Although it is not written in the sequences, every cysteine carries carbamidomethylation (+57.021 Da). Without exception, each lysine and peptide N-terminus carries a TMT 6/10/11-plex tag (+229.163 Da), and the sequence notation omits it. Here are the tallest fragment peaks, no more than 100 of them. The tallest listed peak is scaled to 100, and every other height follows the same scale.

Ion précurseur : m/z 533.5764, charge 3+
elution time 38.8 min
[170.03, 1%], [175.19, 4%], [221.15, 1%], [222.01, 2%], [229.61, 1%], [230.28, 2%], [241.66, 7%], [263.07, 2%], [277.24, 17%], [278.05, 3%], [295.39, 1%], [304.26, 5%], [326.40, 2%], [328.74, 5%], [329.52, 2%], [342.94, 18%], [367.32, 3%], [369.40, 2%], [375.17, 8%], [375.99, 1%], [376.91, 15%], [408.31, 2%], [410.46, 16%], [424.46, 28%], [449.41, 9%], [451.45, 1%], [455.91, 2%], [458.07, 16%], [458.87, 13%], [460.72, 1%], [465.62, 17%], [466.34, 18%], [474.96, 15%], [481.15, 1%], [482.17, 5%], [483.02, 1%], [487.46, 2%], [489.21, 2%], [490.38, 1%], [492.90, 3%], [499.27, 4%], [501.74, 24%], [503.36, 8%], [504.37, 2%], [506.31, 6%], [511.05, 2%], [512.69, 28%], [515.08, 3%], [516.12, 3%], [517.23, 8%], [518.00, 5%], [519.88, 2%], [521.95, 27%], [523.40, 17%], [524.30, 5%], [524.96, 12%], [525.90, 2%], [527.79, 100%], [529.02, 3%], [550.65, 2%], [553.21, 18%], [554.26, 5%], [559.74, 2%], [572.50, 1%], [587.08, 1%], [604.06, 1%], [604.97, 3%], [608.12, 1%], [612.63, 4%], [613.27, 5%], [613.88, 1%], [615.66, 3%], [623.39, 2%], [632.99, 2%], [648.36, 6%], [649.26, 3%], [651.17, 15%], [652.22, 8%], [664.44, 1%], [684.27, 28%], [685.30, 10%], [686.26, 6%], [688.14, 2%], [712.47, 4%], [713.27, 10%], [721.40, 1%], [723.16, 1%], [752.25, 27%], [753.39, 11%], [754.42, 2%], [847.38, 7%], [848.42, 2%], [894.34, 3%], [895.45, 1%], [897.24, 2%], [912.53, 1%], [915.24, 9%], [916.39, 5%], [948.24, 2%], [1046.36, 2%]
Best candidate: HDAMYTEM[Oxidation]AER (prob. 99%)
Modifications: oxidation on M8 | Elemental formula: C63[13C]4H104N17[15N]O23S2 | Error: +0.4 ppm | Explained intensity: 56% | Bond coverage: 8 of 10 | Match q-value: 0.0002 | Protein match: Adenosine kinase (PAPYR_5694, A0ABQ8UGW6) | Location: 46-56 | Species: Paratrimastix pyriformis | Precursor neutral mass: 1597.707 Da
Annotation: 527.79 parent-H2O+++; 424.46 b5++; 684.27 b4; 752.25 y6; 342.94 b4++; 553.21 b3; 465.62 b6-H2O++; 277.24 b3++; 458.07 y7++; 474.96 b6++; 651.17 y5; 376.91 y6++; 753.39 y6 13C; 713.27 b10++; 685.30 b4 13C; 915.24 y7; 652.22 y5 13C; 375.17 y3; 847.38 b5; 241.66 b2++; 648.36 b9++; 482.17 b2; 916.39 y7 13C; 554.26 b3 13C; 612.63 b8++; 848.42 b5 13C; 483.02 b2 13C; 375.99 y3 13C

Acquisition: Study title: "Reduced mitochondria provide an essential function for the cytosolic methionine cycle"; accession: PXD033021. The analysed material came from Paratrimastix pyriformis. Sample conditions: material: cells; tmt channels: differential centrifugation subcellular fractions (LOPIT). Cleavage enzyme: trypsin. Recorded with CID fragmentation (instrument: Orbitrap Fusion). MS2 resolution: low (0.5 m/z tolerance).